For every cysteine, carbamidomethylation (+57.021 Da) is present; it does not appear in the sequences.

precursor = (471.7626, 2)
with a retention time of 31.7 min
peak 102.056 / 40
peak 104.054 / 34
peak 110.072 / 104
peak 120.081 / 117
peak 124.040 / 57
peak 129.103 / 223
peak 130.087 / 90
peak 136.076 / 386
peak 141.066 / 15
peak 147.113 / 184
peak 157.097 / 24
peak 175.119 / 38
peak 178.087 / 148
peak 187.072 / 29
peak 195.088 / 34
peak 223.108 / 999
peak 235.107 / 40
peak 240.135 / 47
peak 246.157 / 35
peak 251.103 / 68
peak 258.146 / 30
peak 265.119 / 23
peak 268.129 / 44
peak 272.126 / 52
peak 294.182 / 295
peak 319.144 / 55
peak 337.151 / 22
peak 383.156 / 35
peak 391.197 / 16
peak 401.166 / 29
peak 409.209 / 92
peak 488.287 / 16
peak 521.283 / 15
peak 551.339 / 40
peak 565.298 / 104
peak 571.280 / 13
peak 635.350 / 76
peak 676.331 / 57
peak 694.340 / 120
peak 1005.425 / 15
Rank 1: IGHFIEAR (fairly confident, 90%)
PTMs: none
Calculated mass: 941.5083 Da
Error: +2.5 ppm
Cleavages seen: 4 of 7
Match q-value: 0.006
Measured neutral mass: 941.511 Da
Order not fixed by the main ion series: I1-H3, I5-E6
Peak annotations: 175.119 -> y1 +R; 246.157 -> y2 +A; 488.287 -> y4 +IE; 635.350 -> y5 +F; 102.056 -> imm(E); 110.072 -> imm(H); 120.081 -> imm(F)

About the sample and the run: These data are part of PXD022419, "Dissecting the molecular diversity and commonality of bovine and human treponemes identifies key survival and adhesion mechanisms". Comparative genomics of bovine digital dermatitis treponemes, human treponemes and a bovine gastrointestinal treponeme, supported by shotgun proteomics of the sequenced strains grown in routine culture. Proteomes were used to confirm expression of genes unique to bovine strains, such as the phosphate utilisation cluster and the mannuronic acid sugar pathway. Experimental condition: organism: Treponema pedis; material: cell pellet. Protein cleavage by trypsin. Measured on Q Exactive.